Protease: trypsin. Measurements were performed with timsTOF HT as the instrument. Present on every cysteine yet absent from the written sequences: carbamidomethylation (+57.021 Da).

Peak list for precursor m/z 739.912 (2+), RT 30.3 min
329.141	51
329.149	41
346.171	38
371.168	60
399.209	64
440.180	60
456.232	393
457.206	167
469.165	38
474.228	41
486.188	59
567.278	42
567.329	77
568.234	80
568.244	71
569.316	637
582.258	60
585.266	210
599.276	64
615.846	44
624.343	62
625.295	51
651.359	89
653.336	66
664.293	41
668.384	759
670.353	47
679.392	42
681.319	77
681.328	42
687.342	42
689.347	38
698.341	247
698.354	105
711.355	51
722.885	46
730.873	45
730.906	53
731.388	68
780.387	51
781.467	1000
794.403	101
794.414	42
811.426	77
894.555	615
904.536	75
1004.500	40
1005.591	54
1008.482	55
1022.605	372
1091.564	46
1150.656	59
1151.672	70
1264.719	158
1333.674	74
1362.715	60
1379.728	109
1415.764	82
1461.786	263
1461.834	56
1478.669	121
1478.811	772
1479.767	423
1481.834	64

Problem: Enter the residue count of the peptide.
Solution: Number of residues: 13.

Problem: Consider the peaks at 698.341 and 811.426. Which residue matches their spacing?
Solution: The spacing of 113.085 matches leucine or isoleucine (L/I), whose residue mass is 113.084.

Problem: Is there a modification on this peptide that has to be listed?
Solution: No reportable modification.

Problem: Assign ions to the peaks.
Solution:
ion	m/z
y3 +HSR	399.209
y4 +G	456.232
y5 +L	569.316
y6 +V	668.384
y7 +I	781.467
y8 +I	894.555
y9 +Q	1022.605
y10 +Q	1150.656
y11 +N	1264.719
y12 +D	1379.728
b3 +VDN	329.149
b4 +Q	457.206
b5 +Q	585.266
b6 +I	698.341
b7 +I	811.426
y6-NH3	651.359
y10-NH3²⁺	567.329
y11-NH3²⁺	624.343
y12-NH3	1362.715
b4-NH3	440.180
b5-NH3	568.234
b6-NH3	681.319
b7-NH3	794.403
b9-H2O	1005.591
a6	670.353
parent-H2O²⁺	730.906
parent-NH3²⁺	731.388
parent	1478.811
int(NQQ)	371.168

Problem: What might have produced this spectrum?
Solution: {"VDNQQIIVLGHSR": "99%"}

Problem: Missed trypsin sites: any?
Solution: Zero missed sites.